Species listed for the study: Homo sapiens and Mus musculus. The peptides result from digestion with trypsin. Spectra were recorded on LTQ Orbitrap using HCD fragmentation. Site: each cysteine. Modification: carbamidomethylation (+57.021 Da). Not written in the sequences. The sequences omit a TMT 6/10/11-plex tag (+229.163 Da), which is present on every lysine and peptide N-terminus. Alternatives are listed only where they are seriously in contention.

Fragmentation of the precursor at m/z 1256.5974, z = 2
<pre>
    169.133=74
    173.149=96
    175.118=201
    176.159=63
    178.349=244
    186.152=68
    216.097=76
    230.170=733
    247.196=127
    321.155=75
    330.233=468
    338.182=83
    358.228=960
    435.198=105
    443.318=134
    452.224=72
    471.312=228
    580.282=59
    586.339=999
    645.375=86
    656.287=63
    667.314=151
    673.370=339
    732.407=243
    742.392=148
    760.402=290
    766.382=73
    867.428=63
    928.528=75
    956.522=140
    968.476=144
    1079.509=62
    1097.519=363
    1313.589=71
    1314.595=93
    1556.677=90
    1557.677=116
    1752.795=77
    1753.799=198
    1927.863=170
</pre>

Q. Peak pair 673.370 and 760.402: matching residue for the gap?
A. Delta = 87.032; match: serine (S) (residue mass 87.032).

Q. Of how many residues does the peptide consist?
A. Peptide length = 21 residues.

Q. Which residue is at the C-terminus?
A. R, that is, arginine.

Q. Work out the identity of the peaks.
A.
586.339: b3
358.228: b1
230.170: tag ion
330.233: a1
1097.519: y9
673.370: b4
760.402: b5
732.407: a5
471.312: b2
175.118: y1
667.314: y5
742.392: b5-H2O
968.476: y8
956.522: b7
443.318: a2
1557.677: y14 M+1
435.198: y3-NH3
1314.595: y11 M+1
1556.677: y14
645.375: a4
338.182: y2
1752.795: y16
216.097: int(SQ)
928.528: a7
321.155: y2-NH3
766.382: y6
452.224: y3
1313.589: y11
867.428: y7
1079.509: y9-H2O
580.282: y4

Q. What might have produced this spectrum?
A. QIDSSPVGGETDETTVSQNYR
Conf.: 99%

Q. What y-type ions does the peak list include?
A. y1, y2, y3, y4, y5, y6, y7, y8, y9, y11, y14 and y16.

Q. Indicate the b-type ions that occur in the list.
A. b1, b2, b3, b4, b5 and b7.

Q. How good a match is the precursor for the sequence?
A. Calculated m/z: 1256.6037; error: -5.0 ppm.